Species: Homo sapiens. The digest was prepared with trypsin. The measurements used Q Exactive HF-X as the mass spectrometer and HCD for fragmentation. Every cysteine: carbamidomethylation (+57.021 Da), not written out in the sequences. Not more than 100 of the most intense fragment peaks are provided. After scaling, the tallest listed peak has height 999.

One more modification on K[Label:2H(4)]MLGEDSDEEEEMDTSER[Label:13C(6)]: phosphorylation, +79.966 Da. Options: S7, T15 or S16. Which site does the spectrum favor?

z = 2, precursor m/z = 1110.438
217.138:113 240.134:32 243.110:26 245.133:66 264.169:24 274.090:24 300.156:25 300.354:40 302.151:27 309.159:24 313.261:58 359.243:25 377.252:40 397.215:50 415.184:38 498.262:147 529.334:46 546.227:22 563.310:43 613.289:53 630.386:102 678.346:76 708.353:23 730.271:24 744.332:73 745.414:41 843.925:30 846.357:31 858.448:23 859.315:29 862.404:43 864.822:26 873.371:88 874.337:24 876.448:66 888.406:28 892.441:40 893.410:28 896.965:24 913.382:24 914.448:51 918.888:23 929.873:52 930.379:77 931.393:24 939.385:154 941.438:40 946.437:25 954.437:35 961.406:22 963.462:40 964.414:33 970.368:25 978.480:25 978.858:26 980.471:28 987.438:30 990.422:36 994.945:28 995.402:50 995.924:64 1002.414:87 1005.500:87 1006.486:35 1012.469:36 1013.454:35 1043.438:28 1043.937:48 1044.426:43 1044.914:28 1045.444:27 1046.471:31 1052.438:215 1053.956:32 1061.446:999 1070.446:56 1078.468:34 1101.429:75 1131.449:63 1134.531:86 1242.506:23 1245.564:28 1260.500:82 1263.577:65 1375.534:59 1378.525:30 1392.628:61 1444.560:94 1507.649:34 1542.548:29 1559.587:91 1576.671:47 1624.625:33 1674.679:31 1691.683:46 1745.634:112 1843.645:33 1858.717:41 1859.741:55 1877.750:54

The modification is on S7: K[Label:2H(4)]MLGEDS[Phospho]DEEEEMDTSER[Label:13C(6)]. Judged by y4 at 498.262, y7 at 873.371 and y8 at 1002.414, the fit is to S7 and not to T15. Supporting ion data: y4 at 498.262, y7 at 873.371 and y8 at 1002.414. Fit: S7, not S16.

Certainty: 98%
Assignments:
mz,ion
217.138,int(ML-CO)
245.133,int(ML)
264.169,b2
300.156,int(LGE)
302.151,int(MLG)
359.243,b3-H2O
377.252,b3
397.215,y3
415.184,int(LGED)
498.262,y4
563.310,b5
613.289,y5
678.346,b6
730.271,b12-NH3++
744.332,y6
862.404,b8-H3PO4
873.371,y7
929.873,y16-H3PO4++
930.379,y16-H3PO4++ M+1
978.858,y16++
995.402,y17-H3PO4++
1002.414,y8
1061.446,precursor-H3PO4++
1101.429,precursor-H2O++
1131.449,y9
1242.506,y10-H2O
1260.500,y10
1375.534,y11
1444.560,y12-H3PO4
1542.548,y12
1559.587,y13-H3PO4
1624.625,b14-H3PO4
1745.634,y15-H3PO4
1843.645,y15
1858.717,y16-H3PO4